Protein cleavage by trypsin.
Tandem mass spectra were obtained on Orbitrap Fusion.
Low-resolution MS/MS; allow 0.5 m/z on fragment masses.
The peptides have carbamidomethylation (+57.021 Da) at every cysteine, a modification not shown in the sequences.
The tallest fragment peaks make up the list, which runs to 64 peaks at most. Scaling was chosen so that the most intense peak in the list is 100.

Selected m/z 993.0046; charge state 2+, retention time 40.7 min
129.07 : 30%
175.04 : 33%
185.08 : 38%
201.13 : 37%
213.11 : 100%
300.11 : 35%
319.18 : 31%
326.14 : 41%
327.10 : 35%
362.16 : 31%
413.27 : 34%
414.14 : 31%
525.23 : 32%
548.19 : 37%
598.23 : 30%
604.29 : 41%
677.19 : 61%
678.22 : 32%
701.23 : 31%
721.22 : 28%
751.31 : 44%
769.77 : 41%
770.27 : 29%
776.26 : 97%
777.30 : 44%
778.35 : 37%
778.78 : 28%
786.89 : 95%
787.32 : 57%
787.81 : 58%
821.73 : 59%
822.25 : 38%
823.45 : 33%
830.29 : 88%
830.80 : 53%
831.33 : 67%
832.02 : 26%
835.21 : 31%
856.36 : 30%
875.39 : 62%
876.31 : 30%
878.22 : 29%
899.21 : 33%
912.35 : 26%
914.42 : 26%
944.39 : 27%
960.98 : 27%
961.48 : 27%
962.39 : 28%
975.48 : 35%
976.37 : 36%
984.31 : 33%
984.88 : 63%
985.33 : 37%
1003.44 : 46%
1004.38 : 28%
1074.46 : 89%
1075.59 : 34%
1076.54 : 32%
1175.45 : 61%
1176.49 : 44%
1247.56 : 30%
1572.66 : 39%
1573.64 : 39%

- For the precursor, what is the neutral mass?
  Mass (neutral) 1983.995 Da, computed as (m/z − 1.00728) × 2.

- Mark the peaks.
  175.04: y_1
319.18: y_3
548.19: y_5
677.19: y_6
776.26: y_7
875.39: y_8
1003.44: y_9
1074.46: y_10
1175.45: y_11
1572.66: y_15
786.89: y_15++
830.29: y_16++
213.11: b_2
326.14: b_3
413.27: b_4
721.22: b_7-H2O
185.08: a_2
984.31: p-H2O++
678.22: y_6 iso1
777.30: y_7 iso1
876.31: y_8 iso1
1004.38: y_9 iso1
1075.59: y_10 iso1
1176.49: y_11 iso1
1573.64: y_15 iso1

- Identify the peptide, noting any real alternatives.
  {"VLISPDNATAQVVENDGSR": "very high"}

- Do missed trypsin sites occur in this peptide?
  Count: 0.

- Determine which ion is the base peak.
  m/z 213.11, ion b_2, the first 2 residues (VL), charge 1+.